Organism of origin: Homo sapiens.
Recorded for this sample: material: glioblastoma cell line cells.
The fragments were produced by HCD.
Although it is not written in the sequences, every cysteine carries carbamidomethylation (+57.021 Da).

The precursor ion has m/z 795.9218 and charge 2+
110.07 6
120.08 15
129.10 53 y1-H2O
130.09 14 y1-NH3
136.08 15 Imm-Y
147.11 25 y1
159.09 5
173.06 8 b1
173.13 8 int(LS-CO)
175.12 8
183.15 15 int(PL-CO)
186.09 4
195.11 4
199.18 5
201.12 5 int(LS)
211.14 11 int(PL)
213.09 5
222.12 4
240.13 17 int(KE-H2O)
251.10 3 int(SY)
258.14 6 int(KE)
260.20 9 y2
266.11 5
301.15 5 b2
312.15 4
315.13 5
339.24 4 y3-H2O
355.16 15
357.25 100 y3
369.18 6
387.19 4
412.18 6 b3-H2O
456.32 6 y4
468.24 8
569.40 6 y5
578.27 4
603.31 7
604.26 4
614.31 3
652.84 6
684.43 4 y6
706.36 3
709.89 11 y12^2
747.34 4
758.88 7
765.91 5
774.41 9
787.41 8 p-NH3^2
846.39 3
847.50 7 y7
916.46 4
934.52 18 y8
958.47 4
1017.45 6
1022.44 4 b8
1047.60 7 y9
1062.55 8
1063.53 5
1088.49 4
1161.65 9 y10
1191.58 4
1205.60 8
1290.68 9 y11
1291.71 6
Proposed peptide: [Carbamyl]-EKENLSYDLVPLK (confidence 99%)
PTMs: carbamylation on the N-terminus
Calculated monoisotopic mass: 1589.8301 Da
Mass error: -0.7 ppm
Matched intensity: 66%
Protein: Heat shock protein 105 kDa (HSPH1, Q92598)
Organism: Homo sapiens
Precursor neutral mass: 1589.829 Da
Order not shown by the fragments: none